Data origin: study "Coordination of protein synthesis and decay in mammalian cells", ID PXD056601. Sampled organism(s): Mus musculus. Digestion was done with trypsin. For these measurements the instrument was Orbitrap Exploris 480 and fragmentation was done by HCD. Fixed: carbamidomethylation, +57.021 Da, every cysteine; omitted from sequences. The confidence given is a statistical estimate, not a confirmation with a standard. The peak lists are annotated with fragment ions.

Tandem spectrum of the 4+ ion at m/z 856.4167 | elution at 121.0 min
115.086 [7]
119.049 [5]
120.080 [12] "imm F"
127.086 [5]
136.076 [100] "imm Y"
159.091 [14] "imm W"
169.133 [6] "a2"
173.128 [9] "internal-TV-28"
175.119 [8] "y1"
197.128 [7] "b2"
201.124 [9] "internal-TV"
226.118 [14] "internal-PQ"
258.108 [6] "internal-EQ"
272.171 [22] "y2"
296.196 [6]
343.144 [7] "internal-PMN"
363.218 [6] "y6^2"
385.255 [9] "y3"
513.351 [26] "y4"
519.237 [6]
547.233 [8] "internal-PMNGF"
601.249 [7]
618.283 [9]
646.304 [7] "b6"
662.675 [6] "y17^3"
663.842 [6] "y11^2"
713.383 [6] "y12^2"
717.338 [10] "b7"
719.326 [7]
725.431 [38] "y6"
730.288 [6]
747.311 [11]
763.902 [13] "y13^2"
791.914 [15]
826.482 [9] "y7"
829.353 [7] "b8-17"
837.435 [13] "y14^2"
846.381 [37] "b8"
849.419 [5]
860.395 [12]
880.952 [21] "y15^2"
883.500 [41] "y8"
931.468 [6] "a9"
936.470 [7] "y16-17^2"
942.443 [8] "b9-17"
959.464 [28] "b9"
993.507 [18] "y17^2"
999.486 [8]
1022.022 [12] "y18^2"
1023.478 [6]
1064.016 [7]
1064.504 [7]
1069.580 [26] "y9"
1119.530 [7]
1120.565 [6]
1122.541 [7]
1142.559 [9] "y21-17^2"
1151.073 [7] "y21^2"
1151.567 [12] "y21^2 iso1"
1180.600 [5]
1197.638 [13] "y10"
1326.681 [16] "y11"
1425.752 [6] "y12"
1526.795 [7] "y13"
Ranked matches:
  VPMNGFAELYGSNGPQSFTVEQWGTPDKLPR [0.99]
Modifications: none
Molecular formula: C154H228N40O47S
Theoretical neutral mass: 3421.6401 Da
Precursor error: -0.7 ppm
Share of listed intensity explained: 81%
Taxon: Mus musculus
Observed mass: 3421.638 Da